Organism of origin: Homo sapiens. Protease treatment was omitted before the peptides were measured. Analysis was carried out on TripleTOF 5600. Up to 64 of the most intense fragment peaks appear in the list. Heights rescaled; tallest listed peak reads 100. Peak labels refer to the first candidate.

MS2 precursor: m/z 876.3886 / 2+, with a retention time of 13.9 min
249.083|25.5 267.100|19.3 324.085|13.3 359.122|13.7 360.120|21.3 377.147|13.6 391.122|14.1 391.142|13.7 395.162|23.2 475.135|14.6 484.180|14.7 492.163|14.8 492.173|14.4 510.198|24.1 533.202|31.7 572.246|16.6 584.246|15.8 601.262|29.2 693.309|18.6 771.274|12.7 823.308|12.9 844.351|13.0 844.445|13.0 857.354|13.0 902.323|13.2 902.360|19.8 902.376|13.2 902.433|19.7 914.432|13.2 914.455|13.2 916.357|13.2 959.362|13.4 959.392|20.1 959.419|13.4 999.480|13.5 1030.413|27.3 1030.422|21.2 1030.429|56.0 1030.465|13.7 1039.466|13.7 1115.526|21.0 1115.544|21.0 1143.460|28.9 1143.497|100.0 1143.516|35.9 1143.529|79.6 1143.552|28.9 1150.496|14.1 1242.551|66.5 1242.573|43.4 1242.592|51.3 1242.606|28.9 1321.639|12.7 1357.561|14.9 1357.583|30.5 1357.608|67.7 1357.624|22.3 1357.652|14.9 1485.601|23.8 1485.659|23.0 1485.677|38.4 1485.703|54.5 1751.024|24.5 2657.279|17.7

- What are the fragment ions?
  {"267.100": "y2 +M(+15.99)T", "395.162": "y3 +Q", "510.198": "y4 +D", "1150.496": "y10", "359.122": "b3 +NDE", "902.360": "b8", "959.392": "b9 +G", "1030.422": "b10 +A", "1143.516": "b11 +I", "572.246": "b11++", "1242.573": "b12 +V", "1357.608": "b13 +D", "1485.659": "b14 +Q", "249.083": "y2-H2O", "377.147": "y3-H2O", "492.173": "y4-H2O", "484.180": "b5-NH3", "584.246": "b6-H2O", "1115.526": "a11", "391.122": "internal-DQM(+15.99)"}

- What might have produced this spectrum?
  NDEAATHYGAIVDQM(+15.99)T
Assignment confidence: high
Alternative assignments: none